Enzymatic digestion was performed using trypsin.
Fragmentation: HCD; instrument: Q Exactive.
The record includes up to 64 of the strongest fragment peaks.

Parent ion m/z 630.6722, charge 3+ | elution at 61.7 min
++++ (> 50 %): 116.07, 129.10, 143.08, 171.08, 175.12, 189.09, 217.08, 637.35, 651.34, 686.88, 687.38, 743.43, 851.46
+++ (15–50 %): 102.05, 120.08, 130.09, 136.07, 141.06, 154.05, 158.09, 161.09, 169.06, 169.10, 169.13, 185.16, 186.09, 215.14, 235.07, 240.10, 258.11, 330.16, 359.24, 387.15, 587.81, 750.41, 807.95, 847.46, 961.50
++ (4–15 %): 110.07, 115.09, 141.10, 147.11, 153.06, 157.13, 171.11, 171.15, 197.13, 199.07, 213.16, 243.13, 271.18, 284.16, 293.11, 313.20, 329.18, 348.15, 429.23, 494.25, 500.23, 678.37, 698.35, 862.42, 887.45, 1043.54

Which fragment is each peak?
175.12 (y1) | 359.24 (y3) | 651.34 (y5) | 750.41 (y6) | 847.46 (y7) | 961.50 (y8) | 587.81 (y10++) | 637.35 (y11++) | 686.88 (y12++) | 743.43 (y13++) | 807.95 (y14++) | 851.46 (y15++) | 189.09 (b2) | 1043.54 (b10) | 158.09 (y1-NH3) | 271.18 (y2-NH3) | 678.37 (y12-NH3++) | 171.08 (b2-H2O) | 258.11 (b3-H2O) | 387.15 (b4-H2O) | 500.23 (b5-H2O) | 161.09 (a2) | 169.13 (int(PV-CO)) | 185.16 (int(LV-CO)) | 197.13 (int(PV)) | 199.07 (int(SE-H2O)) | 213.16 (int(LV)) | 215.14 (int(EL-CO)) | 217.08 (int(SE)) | 243.13 (int(EL)) | 293.11 (int(YE)) | 313.20 (int(VGR)) | 330.16 (int(SEL)) | 429.23 (int(SELV)) | 102.05 (imm. E) | 136.07 (imm. Y) | 687.38 (y12++ isotope)

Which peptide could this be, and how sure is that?
- STSELVVGRNPVYEALR: high

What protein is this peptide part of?
tRNA/rRNA methyltransferase (SCO4236, Q9L0Q5), residues 68 to 84.

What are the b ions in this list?
b2 and b10.

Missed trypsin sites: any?
1 missed, following R9.